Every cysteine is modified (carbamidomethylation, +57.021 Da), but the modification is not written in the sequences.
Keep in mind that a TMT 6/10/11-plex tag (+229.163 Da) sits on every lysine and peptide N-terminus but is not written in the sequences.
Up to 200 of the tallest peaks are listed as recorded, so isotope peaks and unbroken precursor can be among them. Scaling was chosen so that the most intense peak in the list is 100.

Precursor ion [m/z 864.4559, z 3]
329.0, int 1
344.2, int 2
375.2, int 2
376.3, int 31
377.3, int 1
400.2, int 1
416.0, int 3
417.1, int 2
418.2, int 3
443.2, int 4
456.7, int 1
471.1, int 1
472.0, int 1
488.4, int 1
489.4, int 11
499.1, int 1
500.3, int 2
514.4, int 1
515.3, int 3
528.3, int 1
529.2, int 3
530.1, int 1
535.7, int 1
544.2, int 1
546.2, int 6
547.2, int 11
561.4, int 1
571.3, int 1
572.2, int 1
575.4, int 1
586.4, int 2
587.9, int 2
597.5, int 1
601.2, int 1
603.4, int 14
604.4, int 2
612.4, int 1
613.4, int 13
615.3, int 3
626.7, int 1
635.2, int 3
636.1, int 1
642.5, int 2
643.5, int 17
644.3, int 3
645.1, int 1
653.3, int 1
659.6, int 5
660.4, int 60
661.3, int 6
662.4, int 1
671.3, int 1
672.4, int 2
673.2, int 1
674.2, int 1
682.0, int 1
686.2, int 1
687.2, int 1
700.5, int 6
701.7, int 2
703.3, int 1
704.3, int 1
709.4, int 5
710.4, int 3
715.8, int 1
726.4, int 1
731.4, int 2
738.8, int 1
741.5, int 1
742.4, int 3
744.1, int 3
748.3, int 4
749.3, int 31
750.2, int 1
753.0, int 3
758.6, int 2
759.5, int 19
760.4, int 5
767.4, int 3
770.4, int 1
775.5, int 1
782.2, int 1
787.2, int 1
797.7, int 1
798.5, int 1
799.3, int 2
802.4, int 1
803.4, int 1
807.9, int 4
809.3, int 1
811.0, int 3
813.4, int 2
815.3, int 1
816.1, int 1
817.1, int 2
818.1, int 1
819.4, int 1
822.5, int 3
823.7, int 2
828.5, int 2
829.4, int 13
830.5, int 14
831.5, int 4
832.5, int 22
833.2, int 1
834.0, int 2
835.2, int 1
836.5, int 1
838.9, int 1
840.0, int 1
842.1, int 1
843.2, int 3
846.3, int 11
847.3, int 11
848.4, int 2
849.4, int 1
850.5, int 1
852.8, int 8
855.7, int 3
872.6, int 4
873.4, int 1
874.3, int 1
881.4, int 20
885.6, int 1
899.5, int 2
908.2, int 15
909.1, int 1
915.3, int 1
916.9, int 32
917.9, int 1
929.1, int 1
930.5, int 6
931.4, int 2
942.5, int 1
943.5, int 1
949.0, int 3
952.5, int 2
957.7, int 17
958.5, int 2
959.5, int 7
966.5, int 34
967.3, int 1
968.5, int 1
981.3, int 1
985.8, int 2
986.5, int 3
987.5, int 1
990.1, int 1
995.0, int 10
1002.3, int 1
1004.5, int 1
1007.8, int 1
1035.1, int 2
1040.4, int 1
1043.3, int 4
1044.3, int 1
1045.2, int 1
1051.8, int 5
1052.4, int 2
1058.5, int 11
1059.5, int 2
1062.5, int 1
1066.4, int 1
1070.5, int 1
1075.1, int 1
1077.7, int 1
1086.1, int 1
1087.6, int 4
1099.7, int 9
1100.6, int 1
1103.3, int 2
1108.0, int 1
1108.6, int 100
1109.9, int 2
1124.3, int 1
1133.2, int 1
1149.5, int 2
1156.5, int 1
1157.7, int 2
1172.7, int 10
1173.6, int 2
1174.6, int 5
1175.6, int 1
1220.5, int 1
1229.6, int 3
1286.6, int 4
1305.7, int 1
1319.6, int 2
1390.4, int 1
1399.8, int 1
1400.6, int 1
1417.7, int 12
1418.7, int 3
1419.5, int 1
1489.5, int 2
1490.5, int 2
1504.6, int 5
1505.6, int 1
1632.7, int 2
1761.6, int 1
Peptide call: NVGLSETQNGGMSQEAVGNIK
Chance of being right: 99%
Close rivals: -
Modified residues: only the fixed ones | Molecular formula: C102[13C]8H185N29[15N]2O38S | Bond coverage: 18 of 20 | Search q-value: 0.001 | Neutral mass: 2590.346 Da
Peak labels:
mz,ion
376.3,y1
489.4,y2
603.4,y3
660.4,y4
759.5,y5
830.5,y6
959.5,y7
1087.6,y8
1174.6,y9
587.9,y9++
767.4,y13++
443.2,b2
500.3,b3
613.4,b4
829.4,b6
930.5,b7
1058.5,b8
1172.7,b9
1229.6,b10
615.3,b10++
1286.6,b11
1417.7,b12
709.4,b12++
1504.6,b13
753.0,b13++
881.4,b15++
916.9,b16++
966.5,b17++
995.0,b18++
1108.6,b20++
742.4,y5-NH3
1157.7,y9-NH3
822.5,y14-H2O++
807.9,b14-H2O++
908.2,b16-H2O++
957.7,b17-H2O++
1099.7,b20-H2O++
377.3,y1 iso1
604.4,y3 iso1
661.3,y4 iso1
760.4,y5 iso1
931.4,b7 iso1
1059.5,b8 iso1
1173.6,b9 iso1
1175.6,y9 iso1
1418.7,b12 iso1
1505.6,b13 iso1

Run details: Organism(s): Homo sapiens. Sample conditions: run type: fraction series; strain: Jurkat; material: cells; health: T-cell acute lymphoblastic leukemia cell line; time: 4 hours; tmt channels: vehicle (DMSO) x3, ALV1 1 µM, ALV2 1 µM; fraction: 4. Proteins were digested with trypsin. Instrument: Orbitrap Fusion Lumos; fragmentation: CID. Low-resolution MS/MS; allow 0.5 m/z on fragment masses.